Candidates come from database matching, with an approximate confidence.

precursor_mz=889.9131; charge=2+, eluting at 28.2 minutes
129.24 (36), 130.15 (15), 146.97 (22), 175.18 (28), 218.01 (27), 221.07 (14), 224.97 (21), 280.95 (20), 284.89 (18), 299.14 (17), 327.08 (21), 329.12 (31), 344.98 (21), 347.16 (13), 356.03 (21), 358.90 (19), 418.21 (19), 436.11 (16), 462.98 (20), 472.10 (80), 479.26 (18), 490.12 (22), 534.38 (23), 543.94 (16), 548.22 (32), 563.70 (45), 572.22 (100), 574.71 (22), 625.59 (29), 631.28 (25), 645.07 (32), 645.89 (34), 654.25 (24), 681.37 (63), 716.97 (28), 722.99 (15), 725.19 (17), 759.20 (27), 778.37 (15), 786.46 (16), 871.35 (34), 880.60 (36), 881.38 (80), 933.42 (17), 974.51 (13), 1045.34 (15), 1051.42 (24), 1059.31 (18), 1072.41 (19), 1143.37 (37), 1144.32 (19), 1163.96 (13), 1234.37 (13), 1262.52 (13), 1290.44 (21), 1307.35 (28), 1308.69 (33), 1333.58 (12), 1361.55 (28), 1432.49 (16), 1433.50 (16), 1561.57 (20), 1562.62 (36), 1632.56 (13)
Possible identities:
#1 READGTESPEAFAAEAK: very strong, 99%
Mods: none | Formula: C74H115N21O30 | Monoisotopic mass: 1777.8119 Da | Mass error: -0.1 ppm | Matched intensity: 43% | Stretches of unproven order: R1-D4, T6-E7, P9-E10
What each peak is: [(146.97, "y1"), (218.01, "y2"), (329.12, "a3"), (347.16, "y3"), (418.21, "y4"), (472.10, "b4"), (572.22, "b11²⁺"), (625.59, "y12²⁺"), (645.89, "b12²⁺"), (654.25, "y13²⁺"), (681.37, "b13²⁺"), (759.20, "b7"), (880.60, "p-H2O²⁺"), (933.42, "y9"), (1072.41, "b10"), (1143.37, "b11"), (1144.32, "b11+i"), (1290.44, "b12"), (1361.55, "b13"), (1432.49, "b14"), (1433.50, "b14+i"), (1561.57, "b15"), (1632.56, "b16")]

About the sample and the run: The biological source of the sample is Xenopus laevis. Experimental condition: material: egg extract; extract: biotinylated H3.3 N-terminal tail peptide pull-down, streptavidin beads. The sample was digested using trypsin. The instrument was Orbitrap Fusion, and the fragmentation method was HCD. MS2 resolution: low (0.5 m/z tolerance).